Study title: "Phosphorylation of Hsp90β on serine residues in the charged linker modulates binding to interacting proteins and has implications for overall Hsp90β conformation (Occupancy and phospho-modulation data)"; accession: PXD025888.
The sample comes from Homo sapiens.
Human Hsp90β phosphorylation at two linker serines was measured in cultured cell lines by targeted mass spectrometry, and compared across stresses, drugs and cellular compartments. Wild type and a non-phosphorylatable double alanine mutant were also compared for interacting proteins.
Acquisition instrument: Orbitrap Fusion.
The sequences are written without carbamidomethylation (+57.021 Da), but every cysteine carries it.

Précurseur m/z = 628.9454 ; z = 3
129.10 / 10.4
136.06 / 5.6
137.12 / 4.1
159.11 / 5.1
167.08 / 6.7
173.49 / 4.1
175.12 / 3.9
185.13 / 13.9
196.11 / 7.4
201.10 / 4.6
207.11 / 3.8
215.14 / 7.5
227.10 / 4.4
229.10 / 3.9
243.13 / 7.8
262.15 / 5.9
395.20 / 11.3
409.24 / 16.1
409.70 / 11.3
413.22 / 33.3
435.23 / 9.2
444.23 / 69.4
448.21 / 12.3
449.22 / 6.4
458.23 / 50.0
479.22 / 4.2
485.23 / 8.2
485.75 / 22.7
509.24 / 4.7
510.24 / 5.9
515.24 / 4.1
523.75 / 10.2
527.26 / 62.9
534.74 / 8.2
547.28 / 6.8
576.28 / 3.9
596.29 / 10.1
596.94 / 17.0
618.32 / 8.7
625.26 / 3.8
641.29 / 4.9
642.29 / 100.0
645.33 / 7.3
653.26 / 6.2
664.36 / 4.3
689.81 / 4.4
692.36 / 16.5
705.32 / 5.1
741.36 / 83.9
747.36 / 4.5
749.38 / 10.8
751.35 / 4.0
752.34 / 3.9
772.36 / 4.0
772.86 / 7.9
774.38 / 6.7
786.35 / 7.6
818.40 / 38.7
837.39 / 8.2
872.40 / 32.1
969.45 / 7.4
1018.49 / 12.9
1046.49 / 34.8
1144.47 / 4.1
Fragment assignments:
y1: 185.13
y3: 413.22
y3++: 207.11
y4: 527.26
y5: 642.29
y6: 741.36
y7: 872.40
y8: 969.45
y8++: 485.23
b2: 243.13
b3: 409.24
b6: 692.36
b7: 749.38
b10: 1144.47
y4-NH3: 510.24
y5-NH3: 625.26
y12-H3PO4++: 641.29
y13-H3PO4++: 689.81
y14-H3PO4++: 772.86
y15-H3PO4++: 837.39
b8-H3PO4: 818.40
b8-H3PO4++: 409.70
b9-H3PO4++: 458.23
b10-H3PO4: 1046.49
b10-H3PO4++: 523.75
a2: 215.14
a6: 664.36
p-H3PO4+++: 596.29
internal-PM-CO: 201.10
internal-PM: 229.10
Peptide: IER[Label:13C(6)15N(4)]PGEGS[Phospho]PMVDNPMR[Label:13C(6)15N(4)] [confident, 99%]
Modifications: a heavy SILAC label on R3, phosphorylation on S8 and a heavy SILAC label on R16
Monoisotopic mass: 1883.8174 Da
Error: -1.6 ppm
Intensity explained: 66%
Bond coverage: 11 of 15
Source protein: E3 ubiquitin-protein ligase UHRF1 (UHRF1, Q96T88)
Position in protein: 280-295